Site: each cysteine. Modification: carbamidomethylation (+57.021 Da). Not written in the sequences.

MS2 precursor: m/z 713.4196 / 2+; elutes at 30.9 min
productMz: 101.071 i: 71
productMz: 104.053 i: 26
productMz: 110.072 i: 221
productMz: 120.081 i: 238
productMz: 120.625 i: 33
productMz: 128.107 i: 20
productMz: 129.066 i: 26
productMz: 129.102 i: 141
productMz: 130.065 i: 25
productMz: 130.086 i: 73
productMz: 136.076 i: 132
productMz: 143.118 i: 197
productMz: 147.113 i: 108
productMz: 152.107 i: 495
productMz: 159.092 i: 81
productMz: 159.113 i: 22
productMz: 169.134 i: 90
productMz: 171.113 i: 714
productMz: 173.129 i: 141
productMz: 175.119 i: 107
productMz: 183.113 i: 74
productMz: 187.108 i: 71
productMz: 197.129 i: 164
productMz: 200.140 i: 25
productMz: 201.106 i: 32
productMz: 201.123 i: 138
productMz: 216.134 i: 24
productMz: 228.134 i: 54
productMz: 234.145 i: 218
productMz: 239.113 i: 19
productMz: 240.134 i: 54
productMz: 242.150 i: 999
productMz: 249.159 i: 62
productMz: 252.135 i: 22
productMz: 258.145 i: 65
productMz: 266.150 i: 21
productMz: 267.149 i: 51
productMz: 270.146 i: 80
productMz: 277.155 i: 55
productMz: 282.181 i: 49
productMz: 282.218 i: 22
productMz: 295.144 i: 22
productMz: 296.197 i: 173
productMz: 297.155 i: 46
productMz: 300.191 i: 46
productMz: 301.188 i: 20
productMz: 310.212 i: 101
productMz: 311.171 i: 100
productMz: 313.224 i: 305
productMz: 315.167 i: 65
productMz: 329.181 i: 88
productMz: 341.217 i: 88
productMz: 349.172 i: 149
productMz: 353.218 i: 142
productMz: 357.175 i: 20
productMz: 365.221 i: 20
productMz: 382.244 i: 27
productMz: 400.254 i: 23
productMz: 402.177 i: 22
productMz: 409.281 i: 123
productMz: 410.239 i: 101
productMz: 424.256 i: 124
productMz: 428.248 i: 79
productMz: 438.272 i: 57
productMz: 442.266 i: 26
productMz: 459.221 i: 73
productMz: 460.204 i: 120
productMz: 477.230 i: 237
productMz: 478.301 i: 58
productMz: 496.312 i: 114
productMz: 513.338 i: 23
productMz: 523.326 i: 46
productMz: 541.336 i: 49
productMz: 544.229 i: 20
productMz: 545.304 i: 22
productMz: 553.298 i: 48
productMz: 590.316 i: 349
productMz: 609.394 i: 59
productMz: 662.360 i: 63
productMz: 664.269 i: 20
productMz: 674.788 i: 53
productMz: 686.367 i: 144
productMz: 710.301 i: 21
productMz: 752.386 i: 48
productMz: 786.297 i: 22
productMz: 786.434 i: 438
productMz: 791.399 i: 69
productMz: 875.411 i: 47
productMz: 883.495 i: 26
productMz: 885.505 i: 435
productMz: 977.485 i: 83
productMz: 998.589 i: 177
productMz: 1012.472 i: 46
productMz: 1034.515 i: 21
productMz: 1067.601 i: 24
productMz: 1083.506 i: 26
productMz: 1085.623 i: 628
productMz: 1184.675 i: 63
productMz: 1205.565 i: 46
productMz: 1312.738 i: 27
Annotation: 242.150 (b3+), 171.113 (b2+), 1085.623 (y9+), 786.434 (y6+), 885.505 (y7+), 590.316 (y5+), 313.224 (a4+), 477.230 (y4+), 234.145 (y2+), 143.118 (a2+), 998.589 (y8+), 296.197 (internal-VK(+68.03)), 349.172 (y3+), 173.129 (internal-SL-CO), 129.102 (y1-H2O+), 201.123 (internal-SL), 409.281 (internal-LVK(+68.03)), 460.204 (y4-NH3+), 496.312 (internal-SLVK(+68.03)), 147.113 (y1+), 410.239 (b5-H2O+), 310.212 (internal-K(+68.03)L), 341.217 (b4+), 428.248 (b5+), 183.113 (internal-SL-H2O), 130.086 (y1-NH3+), 459.221 (y4-H2O+), 101.071 (imm. Q), 187.108 (internal-VS), 258.145 (internal-AVS), 315.167 (internal-GAVS), 438.272 (internal-K(+68.03)LQ), 240.134 (internal-AVS-H2O), 228.134 (internal-GAV), 541.336 (b6+), 282.181 (internal-VSL-H2O), 553.298 (internal-K(+68.03)LQD), 523.326 (b6-H2O+), 300.191 (internal-VSL), 1312.738 (y12+), 129.066 (internal-GA), 216.134 (y2-H2O+), 1067.601 (y9-H2O+), 513.338 (a6+), 400.254 (a5+), 159.113 (internal-VS-CO), 282.218 (internal-K(+68.03)L-CO), 357.175 (internal-LQD)
Call: LGAVSLVK(+68.03)LQDSK
Reliability: fairly high, 90%
Elemental formula: C64H112N16O20 | Error: +0.5 ppm | Bond coverage: 12 of 12 | Protein's organism: Escherichia coli | Measured neutral mass: 1424.825 Da | Specificity: one end was not made by the enzyme | Stretches of unproven order: none

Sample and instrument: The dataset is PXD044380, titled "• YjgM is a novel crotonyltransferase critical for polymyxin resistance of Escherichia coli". This sample is of Escherichia coli origin. Experimental condition: material: whole-cell protein; genotype: wild type; extract: crotonyl-lysine peptide enrichment. For digestion, trypsin was used. The peptide ions were fragmented by HCD; the mass spectrometer was Q Exactive.